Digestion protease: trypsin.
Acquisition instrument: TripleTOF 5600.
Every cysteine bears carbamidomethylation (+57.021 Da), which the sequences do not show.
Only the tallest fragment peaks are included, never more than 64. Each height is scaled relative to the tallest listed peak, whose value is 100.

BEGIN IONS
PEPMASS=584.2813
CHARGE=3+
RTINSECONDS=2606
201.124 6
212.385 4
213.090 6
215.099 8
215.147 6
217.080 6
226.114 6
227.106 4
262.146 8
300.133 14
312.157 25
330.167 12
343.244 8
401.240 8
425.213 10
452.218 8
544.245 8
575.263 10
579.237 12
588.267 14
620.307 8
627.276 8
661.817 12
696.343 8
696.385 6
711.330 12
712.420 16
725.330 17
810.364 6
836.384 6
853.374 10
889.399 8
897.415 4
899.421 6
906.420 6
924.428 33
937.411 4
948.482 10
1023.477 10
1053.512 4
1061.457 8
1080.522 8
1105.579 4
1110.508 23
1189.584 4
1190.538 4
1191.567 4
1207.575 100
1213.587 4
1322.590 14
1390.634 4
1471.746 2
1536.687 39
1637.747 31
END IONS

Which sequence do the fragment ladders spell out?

In neutral form, the 3+ precursor at m/z 584.2813 has a mass of 1749.822 Da.

y series | from C-terminus | start H2O + H+ (19.018):
y 588.267: +569.249 = an unread stretch
y 725.330: +137.063 = H
y 853.374: +128.044 = Q
y 924.428: +71.054 = A
y 1023.477: +99.049 = V
y 1110.508: +87.031 = S
y 1207.575: +97.067 = P
y 1322.590: +115.015 = D
y 1536.687: +214.097 = perhaps D + V (order unknown)
y 1637.747: +101.060 = T
From the final y ion to the full peptide (MH+): 113.08 = L/I

Sequence with mass gaps: LT[214.097 Da]DPSVAQH[569.249 Da]. I and L are not distinguished.

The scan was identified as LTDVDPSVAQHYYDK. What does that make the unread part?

214.097: DV, 214.095 by calculation
569.249: YYDK, 569.249 by calculation
The whole peptide comes to 1749.821 Da, against 1749.822 measured.

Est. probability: 99%
Fragment annotation: y4 588.267 | y5 725.330 | y6 853.374 | y7 924.428 | y8 1023.477 | y9 1110.508 | y10 1207.575 | y11 1322.590 | y11^2+ 661.817 | y12^2+ 711.330 | y13 1536.687 | y14 1637.747 | b3 330.167 | y7-H2O 906.420 | y10-H2O 1189.584 | y10-NH3 1190.538 | y14-H2O^2+ 810.364 | b3-H2O 312.157 | internal-TD 217.080